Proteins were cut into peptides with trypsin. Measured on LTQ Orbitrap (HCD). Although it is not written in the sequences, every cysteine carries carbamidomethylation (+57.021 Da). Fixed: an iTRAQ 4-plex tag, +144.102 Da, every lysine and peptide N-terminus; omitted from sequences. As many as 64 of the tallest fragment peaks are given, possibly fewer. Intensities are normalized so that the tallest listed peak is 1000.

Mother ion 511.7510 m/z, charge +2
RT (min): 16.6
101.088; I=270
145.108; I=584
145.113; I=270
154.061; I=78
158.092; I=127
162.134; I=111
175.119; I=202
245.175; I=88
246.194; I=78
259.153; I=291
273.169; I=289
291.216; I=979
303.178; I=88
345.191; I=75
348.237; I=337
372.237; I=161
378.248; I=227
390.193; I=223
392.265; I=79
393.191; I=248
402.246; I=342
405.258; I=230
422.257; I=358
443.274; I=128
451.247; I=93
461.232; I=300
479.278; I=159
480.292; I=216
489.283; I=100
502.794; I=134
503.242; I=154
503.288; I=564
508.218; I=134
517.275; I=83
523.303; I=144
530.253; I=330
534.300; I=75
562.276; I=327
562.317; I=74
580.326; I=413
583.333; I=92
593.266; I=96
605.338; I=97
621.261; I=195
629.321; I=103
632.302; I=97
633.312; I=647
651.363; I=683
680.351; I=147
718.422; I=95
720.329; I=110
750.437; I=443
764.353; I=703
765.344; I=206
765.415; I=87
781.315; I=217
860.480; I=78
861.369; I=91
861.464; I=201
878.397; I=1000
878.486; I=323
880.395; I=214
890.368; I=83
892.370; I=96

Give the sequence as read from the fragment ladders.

The precursor sits at m/z 511.7510 with charge 2+, so the neutral mass is 1021.487 Da.

y series | from C-terminus | start H2O + H+ (19.018):
y1 175.119: +156.101 = R
y2 303.178: +128.059 = Q
y3 402.246: +99.068 = V
y4 562.276: +160.030 = C(+57.02)
y5 633.312: +71.036 = A
y6 764.353: +131.041 = M
Step from the last y ion to MH+: 258.14 = N with the terminal +144.10

From a start of one proton (1.007), the b ions read from the N-terminal end:
b1 259.153: +258.146 = N with the terminal +144.10
b2 390.193: +131.040 = M
b3 461.232: +71.039 = A
b4 621.261: +160.029 = C(+57.02)
b5 720.329: +99.068 = V
From the final b ion to the full peptide (MH+, water subtracted): 284.16 = a mass that would fit Q + R

Result: NMACVQR, 1021.492 Da (calculated).

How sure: 99%
Ion assignments: {"175.119": "y1", "303.178": "y2", "402.246": "y3", "562.276": "y4", "633.312": "y5", "764.353": "y6", "259.153": "b1", "390.193": "b2", "461.232": "b3", "621.261": "b4", "720.329": "b5", "158.092": "y1-NH3", "593.266": "a4", "503.242": "precursor-NH3^2+", "145.108": "whole tag"}